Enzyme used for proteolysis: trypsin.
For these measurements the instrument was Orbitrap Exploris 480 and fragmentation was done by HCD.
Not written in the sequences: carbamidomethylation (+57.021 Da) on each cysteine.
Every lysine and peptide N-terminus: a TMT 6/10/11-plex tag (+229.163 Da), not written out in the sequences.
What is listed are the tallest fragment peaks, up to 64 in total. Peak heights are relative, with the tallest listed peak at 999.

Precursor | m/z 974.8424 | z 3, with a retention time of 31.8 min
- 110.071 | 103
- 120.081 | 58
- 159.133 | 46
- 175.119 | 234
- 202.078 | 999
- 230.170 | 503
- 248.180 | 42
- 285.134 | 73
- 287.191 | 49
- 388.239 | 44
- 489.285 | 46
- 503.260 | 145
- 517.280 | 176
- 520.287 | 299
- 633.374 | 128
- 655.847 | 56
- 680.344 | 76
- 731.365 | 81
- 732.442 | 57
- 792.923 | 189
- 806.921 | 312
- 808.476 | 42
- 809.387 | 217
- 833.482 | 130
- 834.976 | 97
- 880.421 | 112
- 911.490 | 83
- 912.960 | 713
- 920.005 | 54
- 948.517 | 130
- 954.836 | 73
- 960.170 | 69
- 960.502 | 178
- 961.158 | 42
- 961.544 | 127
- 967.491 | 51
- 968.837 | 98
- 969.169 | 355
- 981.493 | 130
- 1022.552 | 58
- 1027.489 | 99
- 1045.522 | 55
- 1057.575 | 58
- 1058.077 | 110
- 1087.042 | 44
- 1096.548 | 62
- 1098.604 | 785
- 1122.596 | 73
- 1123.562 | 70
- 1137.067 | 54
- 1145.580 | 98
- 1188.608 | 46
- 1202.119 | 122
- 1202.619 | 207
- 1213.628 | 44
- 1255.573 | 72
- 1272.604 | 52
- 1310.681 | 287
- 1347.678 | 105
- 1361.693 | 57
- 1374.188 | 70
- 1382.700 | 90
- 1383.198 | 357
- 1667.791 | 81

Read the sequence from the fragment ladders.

Charge 3+ and m/z 974.8424 put the neutral mass of the precursor at 2921.505 Da.

y series from the C-terminal end, starting value H2O + H+ (19.018):
y1 175.119: +156.101 = R
y 520.287: +345.168 = an unread stretch
y 633.374: +113.087 = L/I
y 732.442: +99.068 = V
y 833.482: +101.040 = T
y 961.544: +128.062 = Q
y 1098.604: +137.060 = H
y 1213.628: +115.024 = D
y 1310.681: +97.053 = P
How far from the last y ion to MH+? 1611.83 = an unread stretch

Start at 1.007 (a proton) and follow the b series from the N-terminus:
b1 287.191: +286.184 = G with the terminal +229.16
b2 388.239: +101.048 = T
b3 517.280: +129.041 = E
b4 680.344: +163.064 = Y
b5 809.387: +129.043 = E
b6 880.421: +71.034 = A
b7 1027.489: +147.068 = F
b 1255.573: +228.084 = perhaps M + P, or N + N (order unknown)

From b 1255.573, y 1310.681 and the neutral mass: 357.27 = K(+229.16)

Together the steps give GTEYEAF[gap 228.084]KPDHQTVL[gap 345.168]R, with each open stretch written as its mass. L is written for L/I.

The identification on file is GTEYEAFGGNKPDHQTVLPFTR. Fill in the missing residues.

228.084 = GGN (calculated 228.086)
345.168 = PFT (calculated 345.169)
Total: 2921.508 Da calculated, 2921.505 Da from the precursor.

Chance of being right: 99%
Assignments:
ion	m/z
y9	1098.604
b13 2+	912.960
whole tag	230.170
precursor-NH3 3+	969.169
b11 2+	806.921
y4	520.287
y11	1310.681
y1	175.119
b5	809.387
b18 2+ isotope	1202.619
b3	517.280
y4-NH3	503.260
y7	833.482
y15 2+	948.517
b14 2+	981.493
y5	633.374
y8	961.544
b18 2+	1202.119
b6	880.421
y17 2+ isotope	1058.077
immonium H	110.071
b7	1027.489
b17 2+	1145.580
precursor-H2O 3+	968.837
y14-NH3 2+	911.490
b4	680.344
b10	1255.573
y17 2+	1057.575
immonium F	120.081
y6	732.442
y11 2+	655.847
b15 2+	1045.522
y14 2+	920.005
b17-NH3 2+	1137.067
b1	287.191
a3	489.285
y10	1213.628
b16-H2O 2+	1087.042
b2	388.239